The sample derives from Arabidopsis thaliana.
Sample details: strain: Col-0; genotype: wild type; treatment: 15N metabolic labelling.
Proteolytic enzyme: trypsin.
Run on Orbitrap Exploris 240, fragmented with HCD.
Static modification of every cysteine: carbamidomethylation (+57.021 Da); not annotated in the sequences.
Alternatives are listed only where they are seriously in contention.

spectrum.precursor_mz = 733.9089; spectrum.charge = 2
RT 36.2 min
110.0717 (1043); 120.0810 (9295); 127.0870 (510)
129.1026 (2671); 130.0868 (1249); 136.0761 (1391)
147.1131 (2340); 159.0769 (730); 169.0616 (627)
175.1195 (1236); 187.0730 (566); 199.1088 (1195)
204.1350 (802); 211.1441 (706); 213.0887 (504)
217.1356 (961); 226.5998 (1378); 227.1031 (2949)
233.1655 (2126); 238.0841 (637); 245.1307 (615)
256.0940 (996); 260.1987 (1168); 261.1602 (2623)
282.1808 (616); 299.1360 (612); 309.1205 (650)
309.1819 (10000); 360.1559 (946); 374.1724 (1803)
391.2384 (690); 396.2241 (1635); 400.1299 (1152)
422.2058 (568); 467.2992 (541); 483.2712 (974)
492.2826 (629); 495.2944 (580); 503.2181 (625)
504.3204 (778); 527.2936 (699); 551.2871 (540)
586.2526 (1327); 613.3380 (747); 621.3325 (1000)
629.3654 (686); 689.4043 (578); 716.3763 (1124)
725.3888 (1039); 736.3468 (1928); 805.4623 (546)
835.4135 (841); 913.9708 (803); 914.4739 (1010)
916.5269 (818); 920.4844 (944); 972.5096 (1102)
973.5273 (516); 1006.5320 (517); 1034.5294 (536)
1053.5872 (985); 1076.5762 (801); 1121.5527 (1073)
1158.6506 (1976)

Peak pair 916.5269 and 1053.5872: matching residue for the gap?
The residue mass of histidine (H) is 137.0589, which matches the gap of 137.0603.

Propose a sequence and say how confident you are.
VSNIHQVIGQMIK, firm

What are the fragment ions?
{"y(1)": 147.1131, "y(2)": 260.1987, "y(3)": 391.2384, "y(6)": 689.4043, "y(8)": 916.5269, "y(9)": 1053.5872, "y(9)^2+": 527.2936, "b(5)": 551.2871, "b(10)": 1076.5762, "y(1)-H2O": 129.1026, "y(1)-NH3": 130.0868, "b(4)-H2O": 396.2241, "precursor-NH3^2+": 725.3888, "imm(H)": 110.0717}